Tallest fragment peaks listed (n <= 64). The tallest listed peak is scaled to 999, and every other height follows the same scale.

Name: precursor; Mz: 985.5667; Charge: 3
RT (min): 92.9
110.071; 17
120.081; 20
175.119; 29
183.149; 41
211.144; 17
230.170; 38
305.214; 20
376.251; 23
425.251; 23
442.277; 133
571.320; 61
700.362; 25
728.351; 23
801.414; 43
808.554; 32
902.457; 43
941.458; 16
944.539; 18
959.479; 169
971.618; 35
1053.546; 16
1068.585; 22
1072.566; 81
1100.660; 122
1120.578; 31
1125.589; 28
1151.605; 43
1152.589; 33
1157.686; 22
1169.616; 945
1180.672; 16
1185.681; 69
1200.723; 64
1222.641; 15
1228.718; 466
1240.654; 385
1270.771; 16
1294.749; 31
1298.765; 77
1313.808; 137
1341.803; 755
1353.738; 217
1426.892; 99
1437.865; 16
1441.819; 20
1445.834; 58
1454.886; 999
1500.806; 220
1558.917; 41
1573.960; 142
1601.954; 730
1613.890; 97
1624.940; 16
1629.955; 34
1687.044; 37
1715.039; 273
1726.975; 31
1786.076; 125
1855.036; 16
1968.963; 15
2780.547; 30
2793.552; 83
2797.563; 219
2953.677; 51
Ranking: {"(tmtpro)-AK(tmtpro)YEQLLFLAPLGTTEEPLGR": 0.99}
PTMs: a TMTpro tag on the N-terminus and a TMTpro tag on K2
Formula: C124[13C]14H222N28[15N]4O38
Calculated mass: 2953.6774 Da
Explained intensity: 87%
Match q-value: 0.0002
Neutral mass: 2953.678 Da
Order not fixed by the main ion series: P18-G20
Ion assignments: 1454.886: b7, 1169.616: y11, 1341.803: b6, 1601.954: b8, 1228.718: b5, 1240.654: y12, 1715.039: b9, 1500.806: y14, 1353.738: y13, 959.479: y9, 1573.960: a8, 1313.808: a6, 442.277: y4, 1786.076: b10, 1100.660: b4, 1426.892: a7, 1613.890: y15, 1072.566: y10, 1200.723: a5, 571.320: y5, 801.414: y7, 902.457: y8, 1151.605: y11-H2O, 183.149: internal PL-CO, 1687.044: a9, 971.618: b3, 1152.589: y11-NH3, 808.554: b2, 1726.975: y16, 175.119: y1, 700.362: y6, 376.251: b1, 425.251: y4-NH3, 120.081: imm(F), 305.214: tag ion, 211.144: internal PL, 1855.036: y17, 1437.865: b7-NH3, 1222.641: y12-H2O

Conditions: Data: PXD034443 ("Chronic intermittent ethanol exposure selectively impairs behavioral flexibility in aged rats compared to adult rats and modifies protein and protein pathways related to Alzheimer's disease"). Organism of origin: Rattus norvegicus. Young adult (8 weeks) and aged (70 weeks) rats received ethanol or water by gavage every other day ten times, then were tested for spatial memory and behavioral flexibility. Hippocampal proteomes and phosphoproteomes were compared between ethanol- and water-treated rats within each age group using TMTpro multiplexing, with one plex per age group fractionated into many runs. Conditions of this sample: material: hippocampus; time: young adult (8 weeks old at start); tmt mix: ethanol gavage and water gavage rats; fraction: 14. Protein cleavage by trypsin. MS/MS acquired on Q Exactive HF.